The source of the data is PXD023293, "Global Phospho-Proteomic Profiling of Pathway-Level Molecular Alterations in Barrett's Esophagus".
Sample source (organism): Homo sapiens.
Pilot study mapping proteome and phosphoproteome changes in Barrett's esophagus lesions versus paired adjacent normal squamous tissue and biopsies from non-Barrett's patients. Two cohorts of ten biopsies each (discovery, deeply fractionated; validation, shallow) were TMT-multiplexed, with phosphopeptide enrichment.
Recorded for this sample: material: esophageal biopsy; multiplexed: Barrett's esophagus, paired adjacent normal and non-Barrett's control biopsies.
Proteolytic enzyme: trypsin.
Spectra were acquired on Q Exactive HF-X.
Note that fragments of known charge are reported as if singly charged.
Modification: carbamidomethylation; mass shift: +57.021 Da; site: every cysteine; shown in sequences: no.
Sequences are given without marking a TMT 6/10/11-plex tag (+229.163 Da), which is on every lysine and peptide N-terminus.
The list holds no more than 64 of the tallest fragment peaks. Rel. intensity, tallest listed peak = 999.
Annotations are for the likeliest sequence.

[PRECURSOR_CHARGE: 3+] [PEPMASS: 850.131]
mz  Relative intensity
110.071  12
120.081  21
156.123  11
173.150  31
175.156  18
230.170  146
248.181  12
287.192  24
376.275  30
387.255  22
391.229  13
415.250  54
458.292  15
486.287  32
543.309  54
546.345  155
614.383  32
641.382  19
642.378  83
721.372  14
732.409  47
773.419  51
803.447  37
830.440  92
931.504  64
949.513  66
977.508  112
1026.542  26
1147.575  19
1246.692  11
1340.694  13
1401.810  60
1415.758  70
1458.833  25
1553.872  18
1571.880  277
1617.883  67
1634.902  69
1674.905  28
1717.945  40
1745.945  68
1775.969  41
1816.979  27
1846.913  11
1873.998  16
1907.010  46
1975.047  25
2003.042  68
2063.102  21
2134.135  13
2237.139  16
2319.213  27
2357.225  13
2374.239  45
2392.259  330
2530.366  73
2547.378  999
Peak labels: y1 +K at 376.28; y3 +P(ox)G at 546.35; y5 +GE at 732.41; y6 +A at 803.45; y8 +GA at 931.50; y10 +P(ox)K at 1401.81; y11 +G at 1458.83; y12 +P(ox) at 1571.88; y14 +GF at 1775.97; y15 +M at 1907.01; y17 +GV at 2063.10; y18 +A at 2134.14; b1 +G at 287.19; b2 +Q at 415.25; b3 +A at 486.29; b4 +G at 543.31; b5 +V at 642.38; b6 +M at 773.42; b7 +G at 830.44; b8 +F at 977.51; b10 +P(ox)G at 1147.58; b12 +P(ox)K at 1617.88; b13 +G at 1674.91; b14 +A at 1745.95; b15 +A at 1816.98; b16 +G at 1874.00; b17 +E at 2003.04; y12-H2O at 1553.87; a2 at 387.26; a3 at 458.29; a5 at 614.38; a8 at 949.51; a14 at 1717.95; a17 at 1975.05; int(P(ox)GP(ox)K) at 641.38; immonium F at 120.08; whole tag at 230.17
Possible sequences:
1) GQAGVMGFP(ox)GP(ox)KGAAGEP(ox)GK: 0.75
Precursor neutral mass: 2547.371 Da